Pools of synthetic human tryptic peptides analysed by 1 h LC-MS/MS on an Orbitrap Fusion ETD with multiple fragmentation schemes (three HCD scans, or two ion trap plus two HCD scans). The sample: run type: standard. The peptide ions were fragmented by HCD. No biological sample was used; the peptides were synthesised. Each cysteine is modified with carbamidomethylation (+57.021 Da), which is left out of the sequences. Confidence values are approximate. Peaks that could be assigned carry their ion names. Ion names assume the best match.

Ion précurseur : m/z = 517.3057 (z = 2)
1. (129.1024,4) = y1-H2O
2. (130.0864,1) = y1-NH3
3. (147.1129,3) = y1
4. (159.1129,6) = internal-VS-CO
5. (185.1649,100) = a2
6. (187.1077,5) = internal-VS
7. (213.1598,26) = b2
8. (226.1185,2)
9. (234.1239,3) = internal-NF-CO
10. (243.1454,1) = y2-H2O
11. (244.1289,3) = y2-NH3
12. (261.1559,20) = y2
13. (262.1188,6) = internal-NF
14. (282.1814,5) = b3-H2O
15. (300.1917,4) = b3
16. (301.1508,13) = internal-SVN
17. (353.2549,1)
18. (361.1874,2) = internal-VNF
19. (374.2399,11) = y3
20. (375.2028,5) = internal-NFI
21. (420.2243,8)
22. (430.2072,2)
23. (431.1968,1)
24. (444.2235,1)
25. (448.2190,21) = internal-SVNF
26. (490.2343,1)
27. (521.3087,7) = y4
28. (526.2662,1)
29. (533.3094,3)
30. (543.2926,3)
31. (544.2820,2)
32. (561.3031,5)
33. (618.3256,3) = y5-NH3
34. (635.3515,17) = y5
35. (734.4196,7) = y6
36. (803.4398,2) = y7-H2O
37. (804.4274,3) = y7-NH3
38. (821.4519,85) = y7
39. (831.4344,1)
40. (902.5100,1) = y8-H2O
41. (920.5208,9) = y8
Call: LVSVNFINK
How sure: high
Molecular formula: C48H80N12O13; Intensity explained: 92%; Residues whose order the peaks leave open: none